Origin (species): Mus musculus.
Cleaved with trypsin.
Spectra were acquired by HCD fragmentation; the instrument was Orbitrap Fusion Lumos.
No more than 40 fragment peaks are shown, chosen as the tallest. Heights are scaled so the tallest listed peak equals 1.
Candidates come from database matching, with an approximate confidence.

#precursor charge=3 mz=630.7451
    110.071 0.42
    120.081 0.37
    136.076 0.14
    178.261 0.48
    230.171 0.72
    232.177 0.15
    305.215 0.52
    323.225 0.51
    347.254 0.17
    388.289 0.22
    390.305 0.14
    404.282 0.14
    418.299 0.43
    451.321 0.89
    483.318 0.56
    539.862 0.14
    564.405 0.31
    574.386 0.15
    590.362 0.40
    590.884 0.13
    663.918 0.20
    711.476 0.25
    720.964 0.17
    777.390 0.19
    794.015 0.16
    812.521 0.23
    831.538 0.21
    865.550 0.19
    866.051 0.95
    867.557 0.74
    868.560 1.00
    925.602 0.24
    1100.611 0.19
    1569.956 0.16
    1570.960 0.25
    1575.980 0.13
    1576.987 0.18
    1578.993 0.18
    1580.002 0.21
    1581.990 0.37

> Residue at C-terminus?
Residue: lysine (K).

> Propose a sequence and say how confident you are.
(tmtpro)-LK(tmtpro)DLTFLK(tmtpro) (0.99)

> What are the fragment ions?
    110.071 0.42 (n/a)
    120.081 0.37 (immonium F)
    136.076 0.14 (n/a)
    178.261 0.48 (n/a)
    230.171 0.72 (n/a)
    232.177 0.15 (n/a)
    305.215 0.52 (cleaved tag)
    323.225 0.51 (n/a)
    347.254 0.17 (n/a)
    388.289 0.22 (n/a)
    390.305 0.14 (a1)
    404.282 0.14 (n/a)
    418.299 0.43 (b1)
    451.321 0.89 (y1)
    483.318 0.56 (b3²⁺)
    539.862 0.14 (b4²⁺)
    564.405 0.31 (y2)
    574.386 0.15 (n/a)
    590.362 0.40 (n/a)
    590.884 0.13 (n/a)
    663.918 0.20 (b6²⁺)
    711.476 0.25 (y3)
    720.964 0.17 (n/a)
    777.390 0.19 (n/a)
    794.015 0.16 (n/a)
    812.521 0.23 (y4)
    831.538 0.21 (n/a)
    865.550 0.19 (n/a)
    866.051 0.95 (n/a)
    867.557 0.74 (n/a)
    868.560 1.00 (n/a)
    925.602 0.24 (y5)
    1100.611 0.19 (n/a)
    1569.956 0.16 (n/a)
    1570.960 0.25 (n/a)
    1575.980 0.13 (n/a)
    1576.987 0.18 (n/a)
    1578.993 0.18 (n/a)
    1580.002 0.21 (n/a)
    1581.990 0.37 (n/a)

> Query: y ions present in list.
y1, y2, y3, y4 and y5.

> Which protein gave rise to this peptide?
Predicted gene, 58354 (Gm58354, A0AAQ4VMW9), residues 11 to 18.

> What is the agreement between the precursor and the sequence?
A theoretical m/z of 630.7463 puts the error at -1.9 ppm.

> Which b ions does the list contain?
b1, b3, b4 and b6.